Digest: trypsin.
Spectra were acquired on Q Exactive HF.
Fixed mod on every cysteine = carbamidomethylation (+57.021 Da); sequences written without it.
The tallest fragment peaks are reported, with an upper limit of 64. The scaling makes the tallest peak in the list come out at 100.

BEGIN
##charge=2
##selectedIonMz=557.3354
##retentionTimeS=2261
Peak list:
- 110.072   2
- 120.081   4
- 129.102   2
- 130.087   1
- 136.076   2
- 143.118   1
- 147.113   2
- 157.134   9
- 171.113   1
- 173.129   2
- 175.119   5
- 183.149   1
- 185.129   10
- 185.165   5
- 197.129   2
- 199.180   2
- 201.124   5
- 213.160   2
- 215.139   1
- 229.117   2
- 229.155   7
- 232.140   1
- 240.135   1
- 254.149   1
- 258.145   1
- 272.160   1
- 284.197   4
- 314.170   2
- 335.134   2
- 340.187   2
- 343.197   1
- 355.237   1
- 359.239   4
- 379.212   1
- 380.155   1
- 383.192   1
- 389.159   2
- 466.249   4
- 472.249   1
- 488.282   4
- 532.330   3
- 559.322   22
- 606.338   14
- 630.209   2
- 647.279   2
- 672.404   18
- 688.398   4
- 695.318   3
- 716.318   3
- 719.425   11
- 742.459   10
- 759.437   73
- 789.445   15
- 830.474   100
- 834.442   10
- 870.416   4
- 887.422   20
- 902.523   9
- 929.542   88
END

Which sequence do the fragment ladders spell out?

The precursor, m/z 557.3354 with charge state 2+, has neutral mass 1112.656 Da.

y series, reading in from the C-terminus, initial value water plus a proton (19.018):
y1 175.119: +156.101 = R
y3 359.239: +184.120 = a gap (could be A + L/I, in either order)
y4 488.282: +129.043 = E
y5 559.322: +71.040 = A
y6 672.404: +113.082 = L/I
y7 759.437: +87.033 = S
y8 830.474: +71.037 = A
y9 929.542: +99.068 = V
From the last y ion to the whole peptide (MH+): 184.12 = a gap (could be A + L/I, in either order)

In the b series, reading runs from the N-terminus and begins at a proton (1.007):
b2 185.129: +184.122 = a gap (could be A + L/I, in either order)
b3 284.197: +99.068 = V
b4 355.237: +71.040 = A

These singly charged ions give only part of the sequence: {184.122}VASLAE{184.120}R. Read L as L or I.

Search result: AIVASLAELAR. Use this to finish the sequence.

184.122: AI, 184.121 by calculation
184.120: LA, 184.121 by calculation
The whole peptide comes to 1112.655 Da, against 1112.656 measured.

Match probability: 0.99
Assigned peaks: 830.474 [y8] | 929.542 [y9] | 759.437 [y7] | 559.322 [y5] | 672.404 [y6] | 185.129 [b2] | 157.134 [a2] | 175.119 [y1] | 201.124 [internal SL] | 185.165 [internal IV-CO] | 284.197 [b3] | 488.282 [y4] | 359.239 [y3] | 213.160 [internal IV] | 173.129 [internal SL-CO] | 314.170 [internal LAE] | 171.113 [internal VA] | 143.118 [internal VA-CO] | 254.149 [internal ASL-H2O] | 258.145 [internal VAS] | 355.237 [b4] | 240.135 [internal VAS-H2O] | 272.160 [internal ASL] | 343.197 [internal ASLA]